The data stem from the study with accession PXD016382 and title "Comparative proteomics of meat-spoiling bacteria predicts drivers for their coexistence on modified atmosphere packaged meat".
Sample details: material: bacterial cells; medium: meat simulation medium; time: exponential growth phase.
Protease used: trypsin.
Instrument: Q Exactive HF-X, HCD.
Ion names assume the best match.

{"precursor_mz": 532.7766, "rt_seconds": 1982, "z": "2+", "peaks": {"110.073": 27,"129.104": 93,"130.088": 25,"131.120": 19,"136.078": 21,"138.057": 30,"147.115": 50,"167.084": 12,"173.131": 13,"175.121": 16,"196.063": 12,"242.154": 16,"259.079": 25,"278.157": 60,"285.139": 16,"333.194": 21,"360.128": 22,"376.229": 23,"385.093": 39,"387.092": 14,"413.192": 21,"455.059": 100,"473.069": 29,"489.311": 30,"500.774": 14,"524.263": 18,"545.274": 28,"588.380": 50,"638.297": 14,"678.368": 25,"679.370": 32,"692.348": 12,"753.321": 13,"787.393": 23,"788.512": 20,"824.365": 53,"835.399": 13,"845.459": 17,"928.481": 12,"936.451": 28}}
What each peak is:
  147.115 y1
  278.157 y2
  835.399 y7
  936.451 y8
  787.393 b7
  129.104 y1-H2O
  130.088 y1-NH3
  524.263 parent-NH3++
Possible sequences:
  KTDDVIDMK: 99%
Elemental formula: C44H77N11O17S | Mass error: +15.7 ppm | Share of listed intensity explained: 28% | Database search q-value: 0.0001 | Protein match: LuxR family transcriptional regulator (BTBSAS_20084, A0A1D2L200) | Measured neutral mass: 1063.539 Da | Order not fixed by the main ion series: D3-D7